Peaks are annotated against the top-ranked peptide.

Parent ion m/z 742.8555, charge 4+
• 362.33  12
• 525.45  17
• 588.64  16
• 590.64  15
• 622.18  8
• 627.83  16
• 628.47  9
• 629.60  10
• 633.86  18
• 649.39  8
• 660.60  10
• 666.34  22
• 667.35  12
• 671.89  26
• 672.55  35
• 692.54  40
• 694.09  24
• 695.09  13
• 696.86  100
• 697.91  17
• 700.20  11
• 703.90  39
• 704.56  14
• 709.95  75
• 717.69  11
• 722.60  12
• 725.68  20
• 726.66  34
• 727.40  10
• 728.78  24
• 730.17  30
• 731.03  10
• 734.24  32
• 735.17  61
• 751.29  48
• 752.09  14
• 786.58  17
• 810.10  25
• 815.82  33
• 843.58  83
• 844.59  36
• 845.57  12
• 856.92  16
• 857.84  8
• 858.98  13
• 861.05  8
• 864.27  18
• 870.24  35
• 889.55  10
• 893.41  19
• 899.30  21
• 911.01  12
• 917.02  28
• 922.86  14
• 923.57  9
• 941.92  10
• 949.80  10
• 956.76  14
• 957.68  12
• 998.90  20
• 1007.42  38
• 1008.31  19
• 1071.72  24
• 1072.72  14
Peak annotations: 362.33 [y4], 525.45 [y5 +Y], 672.55 [y6 +F], 786.58 [y7 +N], 843.58 [y8 +G], 629.60 [y12++], 735.17 [y14++ +PN], 588.64 [b12++], 694.09 [b14++ +PN], 751.29 [b15++ +N], 949.80 [b19++], 1007.42 [b20++ +D], 815.82 [b24+++], 870.24 [b25+++ +Y], 956.76 [y9 or b9-H2O], 1071.72 [y10 or y21++], 844.59 [y8 isotope]
Suggested sequence: APHTAVHIFGGSPNNPNGEDLGNFYSAGK 0.99
Modifications: none; Elemental formula: C131H190N38O42; Monoisotopic mass: 2967.3900 Da; Explained intensity: 35%; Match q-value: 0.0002

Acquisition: Biological source: Selaginella moellendorffii. Sample details: run type: fraction series; material: green tissue; extract: native protein extract, size exclusion chromatography; fraction: SEC fraction 03. Proteins were digested with trypsin. MS used: Orbitrap Fusion Lumos. Fragments were measured at unit resolution, so match them within 0.5 m/z.